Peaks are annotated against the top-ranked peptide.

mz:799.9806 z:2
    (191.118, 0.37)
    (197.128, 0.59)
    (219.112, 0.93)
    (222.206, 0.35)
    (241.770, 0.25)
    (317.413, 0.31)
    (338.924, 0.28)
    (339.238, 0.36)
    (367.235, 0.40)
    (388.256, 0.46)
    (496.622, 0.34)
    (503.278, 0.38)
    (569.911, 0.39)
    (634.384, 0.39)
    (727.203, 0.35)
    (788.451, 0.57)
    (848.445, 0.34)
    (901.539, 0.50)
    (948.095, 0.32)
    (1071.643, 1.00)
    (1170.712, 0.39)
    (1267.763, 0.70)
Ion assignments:
m/z 388.256: y3
m/z 503.278: y4
m/z 788.451: y7
m/z 901.539: y8
m/z 1071.643: y10
m/z 1170.712: y11
m/z 1267.763: y12
m/z 634.384: y12^2+
m/z 219.112: b2
m/z 191.118: a2
m/z 197.128: int PV
m/z 367.235: int IPVG
Leading candidate: FAIPVGLLTALDLQK
Estimated confidence: firm, 99%
Not ruled out: none close
Mods: none
Calculated monoisotopic mass: 1597.9443 Da
Matched intensity: 67%
Bond coverage: 8 of 14
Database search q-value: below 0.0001
Taxon: Chlorobaculum tepidum
Order not shown by the fragments: F1-A2, G6-L7, T9-L11, L13-K15

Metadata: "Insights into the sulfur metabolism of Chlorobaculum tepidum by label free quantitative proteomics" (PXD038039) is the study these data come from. The sample was taken from Chlorobaculum tepidum TLS. Experimental condition: material: whole cell lysate; time: 40 hours post incubation. Peptides were generated by digestion with trypsin. The fragments were produced by HCD.